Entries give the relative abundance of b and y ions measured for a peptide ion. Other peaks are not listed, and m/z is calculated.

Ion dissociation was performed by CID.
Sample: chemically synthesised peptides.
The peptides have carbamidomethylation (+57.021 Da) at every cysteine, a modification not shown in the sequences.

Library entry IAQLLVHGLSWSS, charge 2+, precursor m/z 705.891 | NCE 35
313.187  37 "b3" / 379.161  89 "y3" / 387.182  7 "y7 2+" / 388.245  4 "b7 2+" / 426.271  50 "b4" / 466.193  183 "y4" / 473.298  15 "b9 2+" / 493.259  6 "y9 2+" / 516.814  38 "b10 2+" / 539.355  87 "b5"
579.277  21 "y5" / 609.853  273 "b11 2+" / 613.830  101 "y11 2+" / 636.299  51 "y6" / 638.424  167 "b6" / 649.349  66 "y12 2+" / 653.369  374 "b12 2+" / 773.358  154 "y7" / 775.482  82 "b7" / 832.504  24 "b8"
872.426  167 "y8" / 945.588  1000 "b9" / 985.510  104 "y9" / 1032.620  387 "b10" / 1098.594  58 "y10" / 1218.699  312 "b11" / 1226.653  12 "y11" / 1297.690  6 "y12" / 1305.731  3 "b12"

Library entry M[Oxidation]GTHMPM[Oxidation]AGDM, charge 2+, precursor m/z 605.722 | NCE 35
205.064  17 "b2" / 265.085  127 "y2" / 306.112  9 "b3" / 322.107  46 "y3" / 336.136  110 "b6 2+" / 393.144  99 "y4" / 409.653  73 "b7 2+" / 443.171  69 "b4" / 445.172  140 "b8 2+" / 453.169  8 "y8 2+"
473.683  105 "b9 2+" / 531.196  1000 "b10 2+" / 540.179  73 "y5" / 574.211  453 "b5" / 637.232  169 "y6" / 671.264  22 "b6" / 768.273  34 "y7" / 818.299  169 "b7" / 889.336  146 "b8" / 905.331  13 "y8"
946.358  156 "b9" / 1006.379  4 "y9" / 1061.385  83 "b10" / 1063.401  3 "y10"

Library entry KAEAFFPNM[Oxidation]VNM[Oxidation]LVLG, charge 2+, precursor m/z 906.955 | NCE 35
288.192  7 "y3" / 329.182  12 "b3" / 400.219  35 "b4" / 401.276  7 "y4" / 453.229  1 "b8 2+" / 547.287  495 "b5" / 548.311  94 "y5" / 576.281  4 "b10 2+" / 633.303  7 "b11 2+" / 662.354  36 "y6"
694.356  814 "b6" / 706.820  38 "b12 2+" / 761.423  17 "y7" / 763.363  207 "b13 2+" / 791.409  28 "b7" / 812.897  1000 "b14 2+" / 869.439  822 "b15 2+" / 1022.501  13 "y9" / 1052.487  28 "b9" / 1119.554  428 "y10"
1151.555  91 "b10" / 1265.598  24 "b11" / 1266.622  174 "y11" / 1412.634  28 "b12" / 1413.691  38 "y12" / 1484.728  13 "y13" / 1525.718  31 "b13" / 1613.770  4 "y14" / 1624.786  10 "b14" / 1684.807  1 "y15"

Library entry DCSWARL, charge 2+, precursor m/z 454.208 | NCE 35
132.102  14 "y1" / 273.163  15 "y4 2+" / 276.065  387 "b2" / 288.203  130 "y2" / 316.679  9 "y5 2+" / 359.240  291 "y3" / 363.097  91 "b3" / 388.661  317 "b6 2+" / 396.695  79 "y6 2+" / 545.319  345 "y4"
549.176  39 "b4" / 620.213  51 "b5" / 632.352  1000 "y5" / 776.314  100 "b6" / 792.382  1 "y6"

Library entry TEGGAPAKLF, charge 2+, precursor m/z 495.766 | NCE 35
166.086  218 "y1" / 231.098  376 "b2" / 279.170  98 "y2" / 288.119  59 "b3" / 288.181  59 "y5 2+" / 345.140  35 "b4" / 352.211  9 "y7 2+" / 356.685  13 "b8 2+" / 407.265  40 "y3" / 413.227  181 "b9 2+"
416.178  375 "b5" / 445.243  17 "y9 2+" / 478.302  108 "y4" / 513.230  12 "b6" / 575.355  997 "y5" / 584.267  26 "b7" / 646.392  65 "y6" / 703.414  71 "y7" / 712.362  137 "b8" / 760.435  1000 "y8"
825.446  329 "b9" / 889.478  6 "y9"

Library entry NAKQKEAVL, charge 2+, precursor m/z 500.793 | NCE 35
186.087  162 "b2" / 231.170  241 "y2" / 280.176  26 "y5 2+" / 285.672  17 "b5 2+" / 302.207  32 "y3" / 314.182  92 "b3" / 350.193  54 "b6 2+" / 385.711  126 "b7 2+" / 408.253  892 "y7 2+" / 431.250  48 "y4"
435.246  1000 "b8 2+" / 442.241  183 "b4" / 443.771  339 "y8 2+" / 559.345  227 "y5" / 570.336  104 "b5" / 687.404  439 "y6" / 699.378  108 "b6" / 770.416  353 "b7" / 815.499  244 "y7" / 869.484  89 "b8"
886.536  11 "y8"

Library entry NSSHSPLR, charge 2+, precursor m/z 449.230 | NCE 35
175.119  164 "y1" / 202.082  153 "b2" / 289.114  64 "b3" / 305.177  632 "y5 2+" / 305.633  632 "b6 2+" / 348.693  554 "y6 2+" / 362.175  67 "b7 2+" / 385.256  804 "y3" / 392.209  656 "y7 2+" / 426.173  663 "b4"
472.288  1000 "y4" / 513.205  272 "b5" / 609.347  516 "y5" / 610.258  261 "b6" / 696.379  449 "y6" / 723.342  169 "b7" / 783.411  92 "y7"

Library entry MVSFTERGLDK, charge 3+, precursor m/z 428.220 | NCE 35
147.113  5 "y1" / 188.116  1 "y3 2+" / 231.116  90 "b2" / 262.140  1 "y2" / 318.148  24 "b3" / 359.198  3 "y6 2+" / 375.224  3 "y3" / 432.245  1 "y4" / 454.718  3 "b8 2+" / 465.217  4 "b4"
483.256  20 "y8 2+" / 526.772  1000 "y9 2+" / 566.264  4 "b5" / 568.774  12 "b10 2+" / 576.306  294 "y10 2+" / 588.346  3 "y5" / 818.437  1 "y7" / 908.429  2 "b8" / 1021.514  1 "b9"

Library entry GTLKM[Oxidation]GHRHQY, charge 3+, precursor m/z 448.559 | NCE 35
159.076  110 "b2" / 182.081  144 "y1" / 272.160  61 "b3" / 274.149  13 "b5 2+" / 302.154  113 "y4 2+" / 302.660  113 "b6 2+" / 310.140  322 "y2" / 370.683  1000 "y5 2+" / 371.189  1000 "b7 2+" / 400.255  81 "b4"
447.199  17 "y3" / 472.711  252 "y7 2+" / 517.769  966 "b9 2+" / 547.291  81 "b5" / 581.799  618 "b10 2+" / 593.301  622 "y9 2+" / 740.359  28 "y5" / 741.371  16 "b7" / 897.472  41 "b8"

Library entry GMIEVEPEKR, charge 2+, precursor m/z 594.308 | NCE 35
175.119  58 "y1" / 189.069  63 "b2" / 302.153  133 "b3" / 303.214  646 "y2" / 329.680  4 "y5 2+" / 379.214  73 "y6 2+" / 431.196  228 "b4" / 432.257  63 "y3" / 443.735  287 "y7 2+" / 500.277  883 "y8 2+"
507.252  2 "b9 2+" / 529.309  1000 "y4" / 530.264  324 "b5" / 565.797  99 "y9 2+" / 658.352  951 "y5" / 659.307  506 "b6" / 756.360  14 "b7" / 757.420  940 "y6" / 885.402  384 "b8" / 886.463  755 "y7"
999.547  125 "y8" / 1013.497  21 "b9"

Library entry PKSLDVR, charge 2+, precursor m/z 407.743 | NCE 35
175.119  18 "y1" / 226.155  146 "b2" / 271.153  1 "b5 2+" / 274.187  1000 "y2" / 295.169  11 "y5 2+" / 313.187  23 "b3" / 320.687  2 "b6 2+" / 359.216  39 "y6 2+" / 389.214  37 "y3" / 426.271  15 "b4"
502.298  32 "y4" / 541.298  792 "b5" / 589.330  456 "y5" / 640.366  10 "b6" / 717.425  29 "y6"

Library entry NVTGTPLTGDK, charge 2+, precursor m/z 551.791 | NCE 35
147.113  1 "y1" / 214.119  216 "b2" / 262.140  2 "y2" / 267.150  1 "y5 2+" / 315.166  54 "b3" / 319.161  8 "y3" / 366.200  1 "y7 2+" / 372.188  8 "b4" / 420.209  18 "y4" / 445.235  34 "y9 2+"
473.235  48 "b5" / 494.769  68 "y10 2+" / 533.293  55 "y5" / 570.288  2 "b6" / 630.346  113 "y6" / 683.372  8 "b7" / 731.393  41 "y7" / 784.420  6 "b8" / 788.415  220 "y8" / 841.441  2 "b9"
889.463  1000 "y9" / 956.468  8 "b10" / 988.531  2 "y10"

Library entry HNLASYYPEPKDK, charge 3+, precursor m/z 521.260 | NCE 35
147.113  1 "y1" / 183.100  2 "b3 2+" / 218.619  2 "b4 2+" / 244.147  13 "y4 2+" / 252.109  21 "b2" / 262.135  14 "b5 2+" / 262.140  14 "y2" / 343.666  11 "b6 2+" / 357.195  460 "y6 2+" / 365.193  10 "b3"
390.235  9 "y3" / 425.198  28 "b7 2+" / 436.230  26 "b4" / 438.727  130 "y7 2+" / 473.725  13 "b8 2+" / 487.287  197 "y4" / 538.246  1 "b9 2+" / 563.774  14 "y9 2+" / 599.293  27 "y10 2+" / 616.330  40 "y5"
650.820  2 "b11 2+" / 655.835  65 "y11 2+" / 686.326  601 "b6" / 708.333  141 "b12 2+" / 713.383  1000 "y6" / 849.389  259 "b7" / 876.446  31 "y7" / 946.442  1 "b8" / 1039.510  4 "y8" / 1075.484  11 "b9"
1126.542  3 "y9" / 1197.579  1 "y10"